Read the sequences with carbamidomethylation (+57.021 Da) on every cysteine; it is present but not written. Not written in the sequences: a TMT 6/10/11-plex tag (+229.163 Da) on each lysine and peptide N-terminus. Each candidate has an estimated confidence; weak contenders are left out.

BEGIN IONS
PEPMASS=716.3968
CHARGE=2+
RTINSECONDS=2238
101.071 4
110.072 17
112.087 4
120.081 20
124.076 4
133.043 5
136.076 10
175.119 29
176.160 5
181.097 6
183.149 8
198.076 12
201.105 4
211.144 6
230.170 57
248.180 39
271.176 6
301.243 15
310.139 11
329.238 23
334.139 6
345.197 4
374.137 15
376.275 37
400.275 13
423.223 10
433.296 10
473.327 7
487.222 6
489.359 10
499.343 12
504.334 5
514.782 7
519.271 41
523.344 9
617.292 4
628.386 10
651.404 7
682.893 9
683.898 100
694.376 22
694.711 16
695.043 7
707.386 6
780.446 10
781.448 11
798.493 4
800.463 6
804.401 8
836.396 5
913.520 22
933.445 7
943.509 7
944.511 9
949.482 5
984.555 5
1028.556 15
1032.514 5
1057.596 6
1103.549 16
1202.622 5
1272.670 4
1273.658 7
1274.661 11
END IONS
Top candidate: VAVEGLDACLR (0.99)
Chemical formula: C58[13C]4H107N16[15N]O19S; Matched intensity: 35%; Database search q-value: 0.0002; Protein: Glucose-1-phosphate thymidylyltransferase (rfbA, A0A6P1ZM82); Protein's organism: Oceanidesulfovibrio marinus; Precursor neutral mass: 1430.779 Da; Stretches of unproven order: G5-L6, C9-L10
Peaks accounted for: y1 (175.119); y4 (519.271); y7 (804.401); y8 (933.445); y9 (1032.514); y10 (1103.549); b1 (329.238); b2 (400.275); b3 (499.343); b4 (628.386); b6 (798.493); b7 (913.520); b8 (984.555); y2-NH3 (271.176); a1 (301.243); precursor-H2O^2 (707.386); immonium R-NH3 (112.087); immonium C(cam) (133.043); tag ion (230.170)

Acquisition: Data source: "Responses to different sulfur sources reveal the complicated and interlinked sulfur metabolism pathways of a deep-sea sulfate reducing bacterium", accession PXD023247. Derived from Oceanidesulfovibrio marinus. Conditions of this sample: run type: fraction series; strain: CS1; material: cells. Digestion enzyme: trypsin. Instrument: Q Exactive Plus; fragmentation: HCD.